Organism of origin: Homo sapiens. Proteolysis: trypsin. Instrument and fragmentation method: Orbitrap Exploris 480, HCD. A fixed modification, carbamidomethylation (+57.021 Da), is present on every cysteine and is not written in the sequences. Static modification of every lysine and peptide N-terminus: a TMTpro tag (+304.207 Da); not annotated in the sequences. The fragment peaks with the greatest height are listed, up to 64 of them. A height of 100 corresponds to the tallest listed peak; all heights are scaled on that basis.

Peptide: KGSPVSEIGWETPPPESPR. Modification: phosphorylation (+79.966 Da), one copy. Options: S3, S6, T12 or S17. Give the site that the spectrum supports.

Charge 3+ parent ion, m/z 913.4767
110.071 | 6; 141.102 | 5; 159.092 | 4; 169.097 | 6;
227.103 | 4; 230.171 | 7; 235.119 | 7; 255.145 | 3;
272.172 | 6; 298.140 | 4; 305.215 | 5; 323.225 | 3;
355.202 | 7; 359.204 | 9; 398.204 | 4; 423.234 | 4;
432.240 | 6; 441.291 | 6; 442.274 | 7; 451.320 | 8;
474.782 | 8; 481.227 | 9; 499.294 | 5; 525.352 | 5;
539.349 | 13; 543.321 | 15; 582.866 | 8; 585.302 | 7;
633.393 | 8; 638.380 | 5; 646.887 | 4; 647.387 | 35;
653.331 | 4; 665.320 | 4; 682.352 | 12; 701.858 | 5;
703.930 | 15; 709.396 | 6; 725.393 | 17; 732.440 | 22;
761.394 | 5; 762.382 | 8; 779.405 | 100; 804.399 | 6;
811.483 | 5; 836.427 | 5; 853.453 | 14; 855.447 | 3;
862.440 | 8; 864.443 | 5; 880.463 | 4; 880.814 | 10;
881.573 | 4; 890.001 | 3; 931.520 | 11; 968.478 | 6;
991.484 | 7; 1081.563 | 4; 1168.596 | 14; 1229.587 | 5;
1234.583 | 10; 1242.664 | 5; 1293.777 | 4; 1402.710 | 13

Modification site T12, peptide KGSPVSEIGWET(+79.97)PPPESPR. y3 at 359.204, y6 at 682.352 and y7 at 779.405 can be explained by T12 but not by S17. Agreement with b7 2+ at 647.387, b8 2+ at 703.930 and b9 2+ at 732.440 is found for T12 but not for S6. T12 fits b7 2+ at 647.387, b8 2+ at 703.930 and b9 2+ at 732.440; the alternative, S3, fails to.

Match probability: 99%
Ion assignments: 779.405 = y7 | 647.387 = b7 2+ | 732.440 = b9 2+ | 703.930 = b8 2+ | 539.349 = b5 2+ | 682.352 = y6 | 931.520 = b12-H3PO4 2+ | 1234.583 = y11-H3PO4 | 880.814 = precursor-H3PO4 3+ | 359.204 = y3 | 862.440 = y8-H3PO4 | 762.382 = y7-NH3 | 582.866 = b6 2+ | 585.302 = y5 | 991.484 = y9-H3PO4 | 272.172 = y2 | 441.291 = b3 2+ | 638.380 = b7-H2O 2+ | 305.215 = tag ion | 761.394 = y7-H2O | 881.573 = b3 | 159.092 = W immonium | 1293.777 = b7 | 665.320 = y6-NH3 | 227.103 = internal PE | 255.145 = y2-NH3 | 890.001 = b11 2+